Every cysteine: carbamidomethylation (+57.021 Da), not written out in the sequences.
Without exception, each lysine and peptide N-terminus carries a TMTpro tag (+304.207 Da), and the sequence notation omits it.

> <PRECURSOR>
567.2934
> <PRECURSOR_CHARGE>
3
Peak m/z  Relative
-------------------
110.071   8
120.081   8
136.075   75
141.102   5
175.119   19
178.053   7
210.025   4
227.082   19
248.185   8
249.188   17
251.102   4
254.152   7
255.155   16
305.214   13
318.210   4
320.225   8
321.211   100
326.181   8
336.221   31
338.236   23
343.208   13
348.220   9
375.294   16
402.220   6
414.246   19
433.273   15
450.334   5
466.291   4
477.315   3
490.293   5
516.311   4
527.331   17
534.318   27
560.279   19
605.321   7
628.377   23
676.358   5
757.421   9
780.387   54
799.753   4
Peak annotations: {"175.12": "y(1) +R", "343.21": "y(3) +PA", "414.25": "y(4) +A", "527.33": "y(5) +L", "628.38": "y(6) +T", "757.42": "y(7) +E", "433.27": "b(2) +GA", "534.32": "b(3) +T", "780.39": "b(5) +MD", "326.18": "y(3)-NH3", "516.31": "b(3)-H2O", "136.08": "imm Y", "305.21": "tag ion"}
Rank 1: GATMDYETLAPAR
Estimated confidence: 99%
Modified residues: only the fixed ones
Formula: C67[13C]7H119N17[15N]2O24S
Precursor mass error: +0.7 ppm
Bonds covered: 9 of 12
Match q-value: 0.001
Measured neutral mass: 1698.858 Da
Order not fixed by the main ion series: G1-A2, M4-D5, P11-A12

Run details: Digestion protease: trypsin. The experiment used Orbitrap Exploris 480 as its mass spectrometer. Peaks come from MaxQuant's processed lists, in which most multiply charged fragments are given as 1+.